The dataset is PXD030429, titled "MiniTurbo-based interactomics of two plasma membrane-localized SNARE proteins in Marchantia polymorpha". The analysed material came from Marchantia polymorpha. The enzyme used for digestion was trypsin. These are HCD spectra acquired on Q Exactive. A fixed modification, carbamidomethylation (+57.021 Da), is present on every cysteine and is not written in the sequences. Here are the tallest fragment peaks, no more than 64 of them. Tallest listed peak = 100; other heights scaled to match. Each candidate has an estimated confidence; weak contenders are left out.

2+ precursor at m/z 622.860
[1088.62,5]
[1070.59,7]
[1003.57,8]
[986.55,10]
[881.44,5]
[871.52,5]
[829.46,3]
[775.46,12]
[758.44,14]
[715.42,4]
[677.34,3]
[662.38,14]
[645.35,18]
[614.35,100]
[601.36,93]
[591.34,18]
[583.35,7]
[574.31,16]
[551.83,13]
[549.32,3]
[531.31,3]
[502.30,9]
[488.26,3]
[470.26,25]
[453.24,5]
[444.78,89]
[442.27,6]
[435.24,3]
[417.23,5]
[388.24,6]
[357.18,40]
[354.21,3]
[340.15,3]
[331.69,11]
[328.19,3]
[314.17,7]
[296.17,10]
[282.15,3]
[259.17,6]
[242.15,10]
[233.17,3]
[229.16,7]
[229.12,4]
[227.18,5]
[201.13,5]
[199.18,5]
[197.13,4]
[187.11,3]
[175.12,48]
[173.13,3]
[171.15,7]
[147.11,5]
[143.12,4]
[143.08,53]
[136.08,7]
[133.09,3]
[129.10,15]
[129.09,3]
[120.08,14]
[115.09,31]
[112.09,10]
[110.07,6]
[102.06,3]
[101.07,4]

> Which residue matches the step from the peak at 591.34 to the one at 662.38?
The step is 71.04; alanine (A) has residue mass 71.04 and matches it.

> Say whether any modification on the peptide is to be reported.
Yes, it carries carbamylation on the N-terminus.

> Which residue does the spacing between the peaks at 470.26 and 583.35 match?
Taking the difference yields 113.09, in agreement with leucine or isoleucine (L/I), residue mass 113.08.

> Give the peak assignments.
112.09	imm. R-NH3
115.09	a1
136.08	imm. Y
143.08	b1
175.12	y1
199.18	LL-CO internal
201.13	DL-CO internal
227.18	LL internal
229.12	DL internal
242.15	b2
328.19	VDL internal
331.69	y5++
357.18	b3
388.24	y6++
417.23	PYR internal
444.78	y7++
470.26	b4
488.26	APYR internal
502.30	y8++
551.83	y9++
574.31	y4-NH3
583.35	b5
591.34	y4
614.35	parent-NH3++
645.35	y5-NH3
662.38	y5
758.44	y6-NH3
775.46	y6
871.52	y7-NH3
986.55	y8-NH3
1003.57	y8
1070.59	b9

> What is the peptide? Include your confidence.
[Carbamyl]-VVDLLAPYRR
Estimated probability: 90%

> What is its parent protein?
ATP synthase subunit beta, chloroplastic (atpB, P06284), residues 153 to 162.